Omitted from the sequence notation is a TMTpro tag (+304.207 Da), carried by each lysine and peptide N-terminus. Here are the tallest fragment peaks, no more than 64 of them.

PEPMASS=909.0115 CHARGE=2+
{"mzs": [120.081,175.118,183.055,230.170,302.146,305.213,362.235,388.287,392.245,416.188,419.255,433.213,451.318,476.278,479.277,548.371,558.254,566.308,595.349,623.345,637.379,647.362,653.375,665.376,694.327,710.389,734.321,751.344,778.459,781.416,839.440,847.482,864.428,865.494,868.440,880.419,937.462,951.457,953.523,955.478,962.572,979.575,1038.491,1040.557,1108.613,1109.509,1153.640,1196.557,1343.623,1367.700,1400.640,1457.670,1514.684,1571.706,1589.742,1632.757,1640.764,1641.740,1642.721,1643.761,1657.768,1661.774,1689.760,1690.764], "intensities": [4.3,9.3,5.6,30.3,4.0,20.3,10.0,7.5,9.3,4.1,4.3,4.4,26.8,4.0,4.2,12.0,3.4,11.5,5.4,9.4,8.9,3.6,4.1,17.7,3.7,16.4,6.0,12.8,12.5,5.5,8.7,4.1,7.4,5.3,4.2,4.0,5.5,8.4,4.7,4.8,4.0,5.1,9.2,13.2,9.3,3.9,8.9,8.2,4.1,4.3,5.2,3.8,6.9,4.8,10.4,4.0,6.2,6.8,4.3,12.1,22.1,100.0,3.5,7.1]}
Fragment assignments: 451.318: y1 +K, 653.375: y3 +SD, 839.440: y5 +EG, 392.245: b1 +S, 479.277: b2 +S, 566.308: b3 +S, 665.376: b4 +V, 778.459: b5 +L, 865.494: b6 +S, 647.362: b4-H2O, 847.482: b6-H2O, 637.379: a4, 305.213: cleaved tag
Sequences that fit:
* SSSVLSLEGSDK (near certain)
Chemical formula: C65[13C]14H135N15[15N]4O28
Calculated mass: 1816.0075 Da
Intensity explained: 23%
Backbone bonds with an ion: 9 of 11
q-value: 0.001
Protein match: Pleckstrin homology domain-containing family G member 3 (Plekhg3, Q4VAC9)
Measured neutral mass: 1816.008 Da

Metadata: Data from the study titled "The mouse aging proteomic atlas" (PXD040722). Sample organism: Mus musculus. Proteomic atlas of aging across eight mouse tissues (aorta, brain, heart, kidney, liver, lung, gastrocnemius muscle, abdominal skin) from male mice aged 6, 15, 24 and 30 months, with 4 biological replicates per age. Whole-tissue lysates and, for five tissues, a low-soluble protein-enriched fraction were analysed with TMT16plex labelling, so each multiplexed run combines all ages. Sample details: strain: C57BL/6J; genotype: wild type; mixed in run: ages 6, 15, 24 and 30 months. The peptides result from digestion with trypsin. For these measurements the instrument was Orbitrap Fusion Lumos.